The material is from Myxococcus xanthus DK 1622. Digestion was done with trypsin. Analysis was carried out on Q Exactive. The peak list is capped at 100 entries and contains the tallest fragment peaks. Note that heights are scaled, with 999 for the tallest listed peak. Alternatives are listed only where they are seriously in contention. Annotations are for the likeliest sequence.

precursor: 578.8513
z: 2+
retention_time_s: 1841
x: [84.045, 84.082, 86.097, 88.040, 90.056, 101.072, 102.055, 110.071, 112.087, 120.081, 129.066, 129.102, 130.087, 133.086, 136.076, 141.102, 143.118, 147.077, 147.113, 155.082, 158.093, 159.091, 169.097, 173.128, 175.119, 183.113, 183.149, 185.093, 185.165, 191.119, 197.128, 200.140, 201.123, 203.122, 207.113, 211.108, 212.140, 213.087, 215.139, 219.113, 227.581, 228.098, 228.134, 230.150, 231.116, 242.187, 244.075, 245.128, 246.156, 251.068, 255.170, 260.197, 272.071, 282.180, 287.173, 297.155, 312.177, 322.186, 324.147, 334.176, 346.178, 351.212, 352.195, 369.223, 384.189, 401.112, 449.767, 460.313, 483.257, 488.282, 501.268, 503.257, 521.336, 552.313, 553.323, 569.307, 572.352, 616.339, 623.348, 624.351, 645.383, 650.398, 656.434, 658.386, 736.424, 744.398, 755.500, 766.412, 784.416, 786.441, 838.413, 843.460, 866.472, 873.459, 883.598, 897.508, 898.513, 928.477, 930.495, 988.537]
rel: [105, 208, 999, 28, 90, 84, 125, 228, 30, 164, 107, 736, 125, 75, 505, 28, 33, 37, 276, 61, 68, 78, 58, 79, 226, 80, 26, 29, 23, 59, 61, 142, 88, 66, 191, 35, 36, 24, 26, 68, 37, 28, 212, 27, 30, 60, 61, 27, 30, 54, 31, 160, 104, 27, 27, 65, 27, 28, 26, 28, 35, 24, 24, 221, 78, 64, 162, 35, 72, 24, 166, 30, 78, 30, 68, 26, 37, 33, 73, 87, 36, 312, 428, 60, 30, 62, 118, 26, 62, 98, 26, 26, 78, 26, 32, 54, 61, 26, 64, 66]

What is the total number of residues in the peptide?
It contains 11 residues.

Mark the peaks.
- 147.113: y1 +K
- 260.197: y2 +L
- 460.313: y4 +SI
- 656.434: y6 +PV
- 755.500: y7 +V
- 883.598: y8 +K
- 521.336: y10(2+) +GT
- 501.268: b5
- 784.416: b8 +PVS
- 897.508: b9 +I
- 129.102: y1-H2O
- 130.087: y1-NH3
- 242.187: y2-H2O
- 384.189: b4-H2O
- 483.257: b5-H2O
- 766.412: b8-H2O
- 88.040: a1
- 287.173: GTK internal
- 84.082: imm K-NH3
- 86.097: imm L/I
- 898.513: b9+i

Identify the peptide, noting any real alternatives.
DGTKVPVSILK (0.99)
Probable second peptide in the scan: AYSTWHTTAVLQEAR, 3+, precursor 578.63. Ions: y1 175.119, y2 246.156, y4 503.257, y5 616.339, y7 786.441, y9 988.537